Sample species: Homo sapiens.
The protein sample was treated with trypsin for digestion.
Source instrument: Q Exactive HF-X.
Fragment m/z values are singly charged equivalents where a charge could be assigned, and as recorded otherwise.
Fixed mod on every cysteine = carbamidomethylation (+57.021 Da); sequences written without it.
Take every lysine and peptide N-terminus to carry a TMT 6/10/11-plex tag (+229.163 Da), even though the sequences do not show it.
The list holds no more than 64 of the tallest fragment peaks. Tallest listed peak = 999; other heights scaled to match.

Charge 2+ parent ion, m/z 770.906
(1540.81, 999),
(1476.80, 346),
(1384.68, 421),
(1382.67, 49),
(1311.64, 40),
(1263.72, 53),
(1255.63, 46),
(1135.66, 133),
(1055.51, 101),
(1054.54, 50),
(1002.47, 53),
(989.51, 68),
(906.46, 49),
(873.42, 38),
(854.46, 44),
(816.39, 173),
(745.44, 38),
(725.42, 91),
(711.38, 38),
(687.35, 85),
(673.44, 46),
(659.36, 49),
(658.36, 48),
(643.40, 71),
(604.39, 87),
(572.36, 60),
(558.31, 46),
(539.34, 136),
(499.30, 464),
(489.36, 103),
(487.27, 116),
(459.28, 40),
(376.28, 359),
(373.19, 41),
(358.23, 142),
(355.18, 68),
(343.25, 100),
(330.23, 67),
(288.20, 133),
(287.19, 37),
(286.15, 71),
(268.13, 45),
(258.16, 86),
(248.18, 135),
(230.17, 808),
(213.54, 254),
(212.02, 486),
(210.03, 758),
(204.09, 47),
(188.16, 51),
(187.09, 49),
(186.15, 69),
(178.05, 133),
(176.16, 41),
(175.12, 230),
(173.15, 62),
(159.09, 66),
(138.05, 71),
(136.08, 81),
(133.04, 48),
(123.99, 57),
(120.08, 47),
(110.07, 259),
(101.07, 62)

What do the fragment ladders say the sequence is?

A precursor at m/z 770.906 with charge 2+ means a neutral mass of 1539.797 Da.

The y ladder begins at 19.018 (water plus a proton) and is read from the C-terminus:
y1 376.28: +357.26 = K(+229.16)
y2 539.34: +163.06 = Y
y3 725.42: +186.08 = W
y4 854.46: +129.04 = E
y6 1054.54: +200.08 = a gap (could be A + E, in either order)
Subtracting the last y ion from MH+: 486.26 = a gap (could be A + W, or C(+57.02) + P, or E + Q, after taking off the terminal +229.16, in either order)

The b-ion series, read from the N-terminus, with a start of 1.007 (one proton):
b1 358.23: +357.22 = Q with the terminal +229.16
b2 487.27: +129.04 = E
b3 558.31: +71.04 = A
b4 687.35: +129.04 = E
b5 816.39: +129.04 = E
b6 1002.47: +186.08 = W
From the last b ion to the whole peptide (MH+ - H2O): 520.32 = a gap (could be K(+229.16) + Y, in either order)

Answer: the peptide is QEAEEWYK, with calculated mass 1539.798 Da.

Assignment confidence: confident
Explained peaks: 101.07: imm Q, 136.08: imm Y, 159.09: imm W, 230.17: whole tag, 330.23: a1, 358.23: b1, 376.28: y1, 459.28: a2, 487.27: b2, 539.34: y2, 558.31: b3, 659.36: a4, 687.35: b4, 725.42: y3, 816.39: b5, 854.46: y4, 1002.47: b6, 1054.54: y6, 1540.81: parent